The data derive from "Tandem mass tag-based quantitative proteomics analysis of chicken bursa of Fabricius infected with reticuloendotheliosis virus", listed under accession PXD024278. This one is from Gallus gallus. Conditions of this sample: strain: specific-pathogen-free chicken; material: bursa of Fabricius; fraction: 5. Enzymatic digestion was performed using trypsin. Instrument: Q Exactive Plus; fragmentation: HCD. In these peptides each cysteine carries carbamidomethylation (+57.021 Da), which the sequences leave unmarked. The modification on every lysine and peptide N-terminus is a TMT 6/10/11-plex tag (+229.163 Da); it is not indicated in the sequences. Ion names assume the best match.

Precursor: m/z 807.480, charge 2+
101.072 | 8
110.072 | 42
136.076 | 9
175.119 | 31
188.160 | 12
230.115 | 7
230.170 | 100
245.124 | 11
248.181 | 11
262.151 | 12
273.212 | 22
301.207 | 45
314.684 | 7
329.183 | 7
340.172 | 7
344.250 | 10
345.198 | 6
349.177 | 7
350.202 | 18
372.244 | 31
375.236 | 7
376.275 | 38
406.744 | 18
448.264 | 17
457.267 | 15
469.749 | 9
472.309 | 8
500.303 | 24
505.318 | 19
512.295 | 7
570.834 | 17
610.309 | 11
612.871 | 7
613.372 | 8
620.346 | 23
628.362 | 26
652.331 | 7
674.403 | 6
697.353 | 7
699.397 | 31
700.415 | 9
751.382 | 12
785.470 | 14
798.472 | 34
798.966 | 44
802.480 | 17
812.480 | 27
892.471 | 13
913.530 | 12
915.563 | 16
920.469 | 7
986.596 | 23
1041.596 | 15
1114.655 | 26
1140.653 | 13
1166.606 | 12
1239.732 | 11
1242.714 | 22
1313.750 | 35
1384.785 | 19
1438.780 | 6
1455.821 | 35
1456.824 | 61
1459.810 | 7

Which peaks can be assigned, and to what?
y1 +R (175.119), y2 +S (262.151), y3 +I (375.236), y7 (802.480), y8 +I (915.563), y9 +A (986.596), y10 +Q (1114.655), y11 +Q (1242.714), y12 +A (1313.750), b1 +A (301.207), b2 +A (372.244), b3 +Q (500.303), b4 +Q (628.362), b5 +A (699.397), b6 +I (812.480), b7 +T (913.530), b8 +Q (1041.596), b9 +V (1140.653), b10 +V (1239.732), y2-NH3 (245.124), a1 (273.212), a2 (344.250), a3 (472.309), precursor-H2O++ (798.472), precursor-NH3++ (798.966), TQ internal (230.115), TQV internal (329.183), Q immonium (101.072), cleaved tag (230.170)

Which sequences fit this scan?
1. AAQQAITQVVISR - secure, 99%

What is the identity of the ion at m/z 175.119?
At m/z 175.119: y1, corresponding to the last residue (R), charge 1+.

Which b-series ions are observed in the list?
b1, b2, b3, b4, b5, b6, b7, b8, b9 and b10.